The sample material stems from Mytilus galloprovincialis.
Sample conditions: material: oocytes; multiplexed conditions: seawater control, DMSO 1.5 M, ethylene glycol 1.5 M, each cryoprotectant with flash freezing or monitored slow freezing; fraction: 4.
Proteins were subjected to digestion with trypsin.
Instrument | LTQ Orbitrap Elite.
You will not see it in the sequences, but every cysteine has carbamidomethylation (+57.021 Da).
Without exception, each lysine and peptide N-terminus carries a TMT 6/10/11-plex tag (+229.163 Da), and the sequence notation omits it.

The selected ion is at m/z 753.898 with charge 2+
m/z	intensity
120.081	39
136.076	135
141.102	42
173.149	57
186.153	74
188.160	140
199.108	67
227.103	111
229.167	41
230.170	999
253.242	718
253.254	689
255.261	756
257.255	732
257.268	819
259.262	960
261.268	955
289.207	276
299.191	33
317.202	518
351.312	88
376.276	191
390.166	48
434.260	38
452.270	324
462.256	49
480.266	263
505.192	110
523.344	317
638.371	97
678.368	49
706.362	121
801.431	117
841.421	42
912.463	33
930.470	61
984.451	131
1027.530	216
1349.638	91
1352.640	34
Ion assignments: 376.28 y1 | 523.34 y2 | 638.37 y3 | 801.43 y4 | 930.47 y5 | 1027.53 y6 | 317.20 b1 | 480.27 b2 | 706.36 b4 | 984.45 b6 | 912.46 y5-H2O | 462.26 b2-H2O | 289.21 a1 | 452.27 a2 | 678.37 a4 | 390.17 YPE internal | 505.19 PEYN(deam) internal | 120.08 immonium F | 136.08 immonium Y | 230.17 tag ion
Sequences that fit:
1. SYPEYN(deam)FK | confident, 99%
Mods: deamidation on N6; Formula: C66[13C]8H105N11[15N]2O20; Theoretical neutral mass: 1505.7808 Da; Bond coverage: 7 of 7; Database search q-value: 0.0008; Protein's organism: Mytilus galloprovincialis